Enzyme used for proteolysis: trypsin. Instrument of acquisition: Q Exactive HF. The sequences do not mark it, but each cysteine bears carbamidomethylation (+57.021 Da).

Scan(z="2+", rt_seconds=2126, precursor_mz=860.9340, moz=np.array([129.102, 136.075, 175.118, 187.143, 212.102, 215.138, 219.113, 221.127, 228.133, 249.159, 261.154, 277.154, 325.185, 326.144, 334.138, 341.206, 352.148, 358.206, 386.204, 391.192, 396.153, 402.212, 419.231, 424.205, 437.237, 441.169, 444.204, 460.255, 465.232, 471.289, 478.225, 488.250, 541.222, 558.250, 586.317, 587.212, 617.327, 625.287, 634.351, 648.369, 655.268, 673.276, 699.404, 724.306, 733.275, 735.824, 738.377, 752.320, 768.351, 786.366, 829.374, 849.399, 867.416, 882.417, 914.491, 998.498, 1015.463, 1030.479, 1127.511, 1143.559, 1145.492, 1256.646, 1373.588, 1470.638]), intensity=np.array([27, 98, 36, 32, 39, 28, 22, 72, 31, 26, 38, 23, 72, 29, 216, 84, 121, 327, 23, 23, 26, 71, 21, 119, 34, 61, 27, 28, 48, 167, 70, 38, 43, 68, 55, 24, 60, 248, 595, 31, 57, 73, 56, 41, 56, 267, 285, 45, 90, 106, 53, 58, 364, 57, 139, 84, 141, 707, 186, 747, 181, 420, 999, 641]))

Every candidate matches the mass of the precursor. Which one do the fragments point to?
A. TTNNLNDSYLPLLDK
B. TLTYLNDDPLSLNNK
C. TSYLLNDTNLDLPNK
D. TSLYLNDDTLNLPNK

C, which is TSYLLNDTNLDLPNK. Count the b and y ions that match: 0 for A, 2 for B, 10 for C and 7 for D.

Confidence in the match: near certain
Matched peaks: 129.102 is y_1-H2O | 136.075 is imm(Y) | 261.154 is y_2 | 325.185 is int LPN | 334.138 is b_3-H2O | 352.148 is b_3 | 358.206 is y_3 | 437.237 is a_4 | 444.204 is int LNDT | 465.232 is b_4 | 471.289 is y_4 | 586.317 is y_5 | 699.404 is y_6 | 914.491 is y_8 | 1143.559 is y_10 | 1256.646 is y_11